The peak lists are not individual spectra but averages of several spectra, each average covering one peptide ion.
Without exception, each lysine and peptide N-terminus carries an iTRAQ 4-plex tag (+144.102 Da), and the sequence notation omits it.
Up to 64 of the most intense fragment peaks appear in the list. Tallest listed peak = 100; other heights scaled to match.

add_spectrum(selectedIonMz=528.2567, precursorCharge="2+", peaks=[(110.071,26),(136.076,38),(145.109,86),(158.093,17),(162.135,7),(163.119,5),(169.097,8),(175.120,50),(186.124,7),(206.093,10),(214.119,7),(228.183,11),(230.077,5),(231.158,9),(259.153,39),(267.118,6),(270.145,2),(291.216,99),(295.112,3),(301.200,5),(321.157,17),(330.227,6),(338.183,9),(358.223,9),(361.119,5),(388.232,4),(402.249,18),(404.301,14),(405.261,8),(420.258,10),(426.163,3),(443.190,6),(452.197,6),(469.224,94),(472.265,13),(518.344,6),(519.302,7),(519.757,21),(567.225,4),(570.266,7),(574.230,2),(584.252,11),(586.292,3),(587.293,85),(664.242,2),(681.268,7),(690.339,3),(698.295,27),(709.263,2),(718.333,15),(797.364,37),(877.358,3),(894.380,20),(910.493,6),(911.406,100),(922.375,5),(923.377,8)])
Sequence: NVNDMYR, very high
Formula: C41[13C]3H70N13[15N]O14S | Calculated mass: 1054.4988 Da | Matched intensity: 60% | Bonds covered: 6 of 6 | Stretches of unproven order: none
Fragment annotation:
136.076 → imm Y
145.109 → cleaved tag
158.093 → y1-NH3
175.120 → y1
186.124 → internal VN-CO
214.119 → internal VN
230.077 → internal ND
231.158 → a1
259.153 → b1
267.118 → internal MY-CO
295.112 → internal MY
321.157 → y2-NH3
330.227 → a2
338.183 → y2
358.223 → b2
361.119 → internal NDM
452.197 → y3-NH3
469.224 → y3
472.265 → b3
567.225 → y4-NH3
570.266 → b4-NH3
584.252 → y4
587.293 → b4
681.268 → y5-NH3
690.339 → a5
698.295 → y5
718.333 → b5
797.364 → y6

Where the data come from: The sample is from Plasmodium falciparum. The peptide ions were fragmented by HCD.